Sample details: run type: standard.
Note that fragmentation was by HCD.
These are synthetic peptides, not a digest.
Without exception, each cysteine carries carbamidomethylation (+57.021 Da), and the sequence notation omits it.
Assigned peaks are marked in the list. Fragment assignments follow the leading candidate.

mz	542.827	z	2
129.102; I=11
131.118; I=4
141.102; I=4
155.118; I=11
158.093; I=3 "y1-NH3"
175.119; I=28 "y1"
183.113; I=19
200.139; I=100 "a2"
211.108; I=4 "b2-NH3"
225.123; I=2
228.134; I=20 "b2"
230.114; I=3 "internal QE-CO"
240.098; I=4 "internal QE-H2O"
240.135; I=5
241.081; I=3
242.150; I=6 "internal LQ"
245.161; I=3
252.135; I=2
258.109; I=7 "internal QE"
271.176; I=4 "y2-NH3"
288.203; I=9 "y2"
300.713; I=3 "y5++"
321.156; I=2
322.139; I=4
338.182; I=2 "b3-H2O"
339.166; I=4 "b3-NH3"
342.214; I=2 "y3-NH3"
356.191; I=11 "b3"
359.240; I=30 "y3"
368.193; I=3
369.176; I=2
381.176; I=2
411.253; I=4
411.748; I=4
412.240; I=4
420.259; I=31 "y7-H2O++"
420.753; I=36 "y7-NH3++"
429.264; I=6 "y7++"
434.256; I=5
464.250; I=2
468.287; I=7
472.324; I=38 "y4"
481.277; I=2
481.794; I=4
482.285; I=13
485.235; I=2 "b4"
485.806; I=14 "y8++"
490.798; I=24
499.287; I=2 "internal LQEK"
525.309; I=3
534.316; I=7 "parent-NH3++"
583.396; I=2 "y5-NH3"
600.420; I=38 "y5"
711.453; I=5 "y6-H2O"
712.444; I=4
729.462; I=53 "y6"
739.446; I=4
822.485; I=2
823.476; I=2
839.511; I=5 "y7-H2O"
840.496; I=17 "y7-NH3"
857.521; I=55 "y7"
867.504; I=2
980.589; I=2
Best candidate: NLQEKLALR
Confidence: 99%
Chemical formula: C47H85N15O14; Calculated monoisotopic mass: 1083.6400 Da; Matched intensity: 77%; Bond coverage: 8 of 8; Order taken from the database: none